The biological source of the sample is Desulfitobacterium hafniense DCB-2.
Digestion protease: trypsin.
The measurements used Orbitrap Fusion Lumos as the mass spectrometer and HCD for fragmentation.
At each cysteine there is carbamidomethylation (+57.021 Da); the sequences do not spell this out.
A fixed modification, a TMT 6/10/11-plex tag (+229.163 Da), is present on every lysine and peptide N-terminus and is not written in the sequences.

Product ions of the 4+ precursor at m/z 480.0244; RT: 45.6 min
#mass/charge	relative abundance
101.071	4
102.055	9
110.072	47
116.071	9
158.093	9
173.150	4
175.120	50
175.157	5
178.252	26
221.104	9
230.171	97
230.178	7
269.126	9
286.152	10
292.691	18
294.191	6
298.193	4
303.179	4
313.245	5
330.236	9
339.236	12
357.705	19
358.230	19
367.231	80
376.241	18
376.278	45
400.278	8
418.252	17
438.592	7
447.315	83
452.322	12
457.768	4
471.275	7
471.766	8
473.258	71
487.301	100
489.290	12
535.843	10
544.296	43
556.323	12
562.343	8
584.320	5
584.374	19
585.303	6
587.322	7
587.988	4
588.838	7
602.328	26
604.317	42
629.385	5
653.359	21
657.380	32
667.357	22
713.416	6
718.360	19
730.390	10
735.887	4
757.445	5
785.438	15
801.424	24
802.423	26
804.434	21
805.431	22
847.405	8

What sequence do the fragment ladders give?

The 4+ precursor at m/z 480.0244 corresponds to a neutral mass of 1916.068 Da.

Take water plus a proton (19.018) as the start and read the y series from the C-terminus:
y1 376.278: +357.260 = K(+229.16)
y2 447.315: +71.037 = A
y3 584.374: +137.059 = H
y4 713.416: +129.042 = E
Remaining mass between the last y ion and MH+: 1203.66 = a gap, not read here

For the b series, read from the N-terminus and start from a proton (1.007):
b2 418.252: +417.245 = a mass that would fit G + M, or S + T, after taking off the terminal +229.16
b3 489.290: +71.038 = A
b4 604.317: +115.027 = D
b5 718.360: +114.043 = N
b6 847.405: +129.045 = E

Between the cleavages of b 847.405 and y 713.416, by the precursor mass: 357.26 = K(+229.16)

Partial sequence: <417.245>ADNEKEHAK.

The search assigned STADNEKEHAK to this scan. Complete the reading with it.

417.245: (tmt)-ST, 417.243 by calculation
Calculated mass 1916.057 Da; observed 1916.068 Da.

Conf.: 99%
Interpreted peaks: 102.06 imm E; 110.07 imm H; 230.17 tag ion; 292.69 y3²⁺; 376.28 y1; 418.25 b2; 438.59 y7³⁺; 447.32 y2; 471.28 b3-H2O; 489.29 b3; 535.84 y5²⁺; 584.37 y3; 604.32 b4; 657.38 y7²⁺; 667.36 b8²⁺; 713.42 y4; 718.36 b5; 735.89 b9²⁺; 847.41 b6